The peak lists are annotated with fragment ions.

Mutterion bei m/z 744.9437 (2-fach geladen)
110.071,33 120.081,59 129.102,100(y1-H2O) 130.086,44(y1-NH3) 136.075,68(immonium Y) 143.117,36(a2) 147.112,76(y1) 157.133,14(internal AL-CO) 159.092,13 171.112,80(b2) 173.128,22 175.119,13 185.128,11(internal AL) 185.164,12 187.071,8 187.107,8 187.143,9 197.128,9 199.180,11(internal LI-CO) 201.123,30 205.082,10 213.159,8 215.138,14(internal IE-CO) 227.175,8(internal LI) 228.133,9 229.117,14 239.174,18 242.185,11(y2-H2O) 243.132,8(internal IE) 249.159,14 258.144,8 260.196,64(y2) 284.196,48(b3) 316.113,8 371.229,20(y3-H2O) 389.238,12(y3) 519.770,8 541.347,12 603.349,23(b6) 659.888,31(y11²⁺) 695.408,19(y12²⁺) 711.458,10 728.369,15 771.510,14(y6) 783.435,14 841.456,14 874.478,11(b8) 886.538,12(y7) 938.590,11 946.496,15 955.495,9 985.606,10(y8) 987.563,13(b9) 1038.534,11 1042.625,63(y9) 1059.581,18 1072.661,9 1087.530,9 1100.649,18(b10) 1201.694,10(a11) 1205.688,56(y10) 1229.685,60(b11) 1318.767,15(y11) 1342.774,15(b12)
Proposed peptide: VALYGVDRLIELK
Est. probability: 0.99
Modifications: none | Formula: C69H117N17O19 | Theoretical neutral mass: 1487.8712 Da | Share of listed intensity explained: 68% | Precursor neutral mass: 1487.873 Da

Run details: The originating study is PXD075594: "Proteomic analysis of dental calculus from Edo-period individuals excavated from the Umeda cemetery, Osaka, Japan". Calculus (<10 mg) decalcified with EDTA (Tryps-IN protocol); EDTA supernatant and washed pellet fractions digested with trypsin and Lys-C, C18 StageTip cleanup; LC-MS/MS on Orbitrap Q Exactive Plus. The proteins had been digested by trypsin. Instrument and fragmentation method: Q Exactive Plus, HCD.